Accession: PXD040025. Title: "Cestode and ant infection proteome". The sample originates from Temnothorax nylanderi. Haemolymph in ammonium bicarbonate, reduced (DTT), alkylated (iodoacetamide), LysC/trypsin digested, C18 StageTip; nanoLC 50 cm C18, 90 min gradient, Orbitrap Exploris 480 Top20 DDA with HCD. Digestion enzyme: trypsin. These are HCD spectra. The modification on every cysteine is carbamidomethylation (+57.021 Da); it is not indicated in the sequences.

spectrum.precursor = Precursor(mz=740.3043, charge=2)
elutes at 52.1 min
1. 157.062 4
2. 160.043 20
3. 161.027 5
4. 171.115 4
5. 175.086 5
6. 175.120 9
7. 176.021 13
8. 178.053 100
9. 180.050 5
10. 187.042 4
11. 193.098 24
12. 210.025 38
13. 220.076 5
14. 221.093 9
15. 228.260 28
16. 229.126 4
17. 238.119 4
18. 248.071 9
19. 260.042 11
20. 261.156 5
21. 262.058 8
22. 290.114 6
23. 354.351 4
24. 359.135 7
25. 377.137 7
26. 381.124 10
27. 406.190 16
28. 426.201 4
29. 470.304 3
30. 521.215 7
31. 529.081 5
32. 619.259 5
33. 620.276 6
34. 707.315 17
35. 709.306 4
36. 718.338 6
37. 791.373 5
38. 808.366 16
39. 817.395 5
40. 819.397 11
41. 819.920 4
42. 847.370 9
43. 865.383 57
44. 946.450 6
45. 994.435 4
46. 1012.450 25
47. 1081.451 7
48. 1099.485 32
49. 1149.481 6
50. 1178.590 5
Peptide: GYCSFGTSVDCAR - secure
Chemical formula: C60H90N18O22S2
Matched intensity: 42%
Backbone bonds with an ion: 10 of 12
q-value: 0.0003
Residues whose order the peaks leave open: G1-Y2, C11-A12
Fragment ions: [(175.120, "y1 +R"), (406.190, "y3 +CA"), (521.215, "y4 +D"), (620.276, "y5 +V"), (707.315, "y6 +S"), (808.366, "y7 +T"), (865.383, "y8 +G"), (1012.450, "y9 +F"), (1099.485, "y10 +S"), (221.093, "b2 +GY"), (381.124, "b3 +C"), (229.126, "y2-NH3"), (847.370, "y8-H2O"), (994.435, "y9-H2O"), (193.098, "a2"), (220.076, "int. CS-CO"), (248.071, "int. CS")]